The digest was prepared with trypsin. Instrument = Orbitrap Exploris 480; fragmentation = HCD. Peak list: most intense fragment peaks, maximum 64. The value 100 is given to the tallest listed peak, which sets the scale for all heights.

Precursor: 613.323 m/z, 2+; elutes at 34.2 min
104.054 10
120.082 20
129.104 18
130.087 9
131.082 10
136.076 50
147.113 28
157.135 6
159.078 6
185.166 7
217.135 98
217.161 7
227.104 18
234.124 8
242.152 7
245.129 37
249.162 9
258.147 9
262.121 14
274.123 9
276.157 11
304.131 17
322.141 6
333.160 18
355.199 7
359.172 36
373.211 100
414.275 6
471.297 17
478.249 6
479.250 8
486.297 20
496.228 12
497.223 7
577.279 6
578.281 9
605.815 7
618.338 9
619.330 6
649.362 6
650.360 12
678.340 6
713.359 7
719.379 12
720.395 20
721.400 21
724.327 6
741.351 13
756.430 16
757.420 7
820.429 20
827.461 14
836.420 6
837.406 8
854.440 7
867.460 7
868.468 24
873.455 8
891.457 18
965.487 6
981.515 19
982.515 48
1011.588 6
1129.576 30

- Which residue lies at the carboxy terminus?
  Lysine, K.

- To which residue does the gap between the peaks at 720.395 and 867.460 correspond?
  A gap of 147.065 fits phenylalanine (F), residue mass 147.068.

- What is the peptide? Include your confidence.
  1. PFNFAYLPEK, 99%

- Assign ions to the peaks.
  y1 at 147.113, y2 at 276.157, y3 at 373.211, y4 at 486.297, y5 at 649.362, y6 at 720.395, y7 at 867.460, y8 at 981.515, b2 at 245.129, b3 at 359.172, b5 at 577.279, y1-H2O at 129.104, y1-NH3 at 130.087, y2-H2O at 258.147, y3-H2O at 355.199, a2 at 217.135, int(PE) at 227.104, int(FN-CO) at 234.124, int(FN) at 262.121, int(NFA) at 333.160, immonium F at 120.082, immonium Y at 136.076